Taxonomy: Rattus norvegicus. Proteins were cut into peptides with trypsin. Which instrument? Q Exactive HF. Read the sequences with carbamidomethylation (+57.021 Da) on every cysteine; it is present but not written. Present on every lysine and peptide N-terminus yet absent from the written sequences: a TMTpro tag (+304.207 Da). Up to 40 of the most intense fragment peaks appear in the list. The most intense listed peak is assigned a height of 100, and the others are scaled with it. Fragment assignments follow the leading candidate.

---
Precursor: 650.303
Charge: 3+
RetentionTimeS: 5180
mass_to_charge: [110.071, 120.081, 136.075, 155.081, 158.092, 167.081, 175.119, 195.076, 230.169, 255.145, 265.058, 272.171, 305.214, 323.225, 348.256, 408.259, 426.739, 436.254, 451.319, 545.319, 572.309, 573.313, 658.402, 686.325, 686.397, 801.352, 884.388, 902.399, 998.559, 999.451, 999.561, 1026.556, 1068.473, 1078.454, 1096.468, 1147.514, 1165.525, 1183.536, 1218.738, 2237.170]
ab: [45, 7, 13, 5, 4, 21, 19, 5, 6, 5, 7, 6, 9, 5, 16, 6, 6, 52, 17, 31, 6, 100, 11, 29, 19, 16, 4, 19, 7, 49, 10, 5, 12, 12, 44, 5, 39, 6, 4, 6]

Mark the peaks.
{"175.12": "y_1", "686.33": "y_5", "801.35": "y_6", "902.40": "y_7", "999.45": "y_8", "436.25": "b_1", "573.31": "b_2", "686.40": "b_3", "158.09": "y_1-NH3", "884.39": "y_7-H2O", "1068.47": "y_9-H3PO4", "1165.53": "y_10-H3PO4", "426.74": "b_5-H3PO4++", "408.26": "a_1", "545.32": "a_2", "658.40": "a_3", "265.06": "internal PS(+79.97)", "110.07": "imm H", "120.08": "imm F", "136.08": "imm Y", "305.21": "whole tag"}

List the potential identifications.
MHLPS(+79.97)PTDSNFYR (confidence 99%)

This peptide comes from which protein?
Receptor protein-tyrosine kinase (Egfr, A0ABK0LZB0), residues 993 to 1005.

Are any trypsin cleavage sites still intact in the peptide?
No missed sites.

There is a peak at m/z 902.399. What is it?
It is y_7 at m/z 902.399: the last 7 residues (TDSNFYR), charge 1+.

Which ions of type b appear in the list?
b1, b2 and b3.